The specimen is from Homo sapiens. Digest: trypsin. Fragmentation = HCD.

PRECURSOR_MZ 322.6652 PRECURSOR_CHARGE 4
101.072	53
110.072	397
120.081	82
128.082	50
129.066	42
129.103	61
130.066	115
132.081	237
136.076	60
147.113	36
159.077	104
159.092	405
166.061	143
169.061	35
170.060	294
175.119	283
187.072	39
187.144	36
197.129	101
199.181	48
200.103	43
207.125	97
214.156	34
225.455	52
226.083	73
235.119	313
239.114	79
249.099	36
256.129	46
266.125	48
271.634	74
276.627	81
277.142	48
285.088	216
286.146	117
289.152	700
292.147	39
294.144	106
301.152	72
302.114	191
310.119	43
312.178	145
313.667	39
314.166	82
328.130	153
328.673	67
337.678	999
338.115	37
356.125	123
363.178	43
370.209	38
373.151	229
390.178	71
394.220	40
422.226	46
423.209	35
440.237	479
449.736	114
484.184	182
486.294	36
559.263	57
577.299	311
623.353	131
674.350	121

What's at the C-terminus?
The residue is arginine (R).

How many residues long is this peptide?
Residue count: 10.

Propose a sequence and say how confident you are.
WDAQIPHQHR (confident)

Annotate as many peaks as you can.
175.119: y1 +R
312.178: y2 +H
440.237: y3 +Q
577.299: y4 +H
289.152: y4 2+
674.350: y5 +P
337.678: y5 2+
225.455: y5 3+
394.220: y6 2+ +I
302.114: b2 +WD
373.151: b3 +A
422.226: y3-H2O
423.209: y3-NH3
449.736: y7-NH3 2+
484.184: b4-NH3
159.077: int(DA-CO)
187.072: int(DA)
200.103: int(AQ)
207.125: int(PH-CO)
235.119: int(PH)
266.125: int(HQ)
363.178: int(PHQ)
101.072: Q immonium
110.072: H immonium
159.092: W immonium

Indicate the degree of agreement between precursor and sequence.
Using the theoretical m/z of 322.6640, one obtains an error of +3.8 ppm.

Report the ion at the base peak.
Ion: y5 2+. m/z: 337.678. Corresponds to the last 5 residues (PHQHR), charge 2+.

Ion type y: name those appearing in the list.
y1, y2, y3, y4, y5 and y6.

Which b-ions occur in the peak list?
b2 and b3.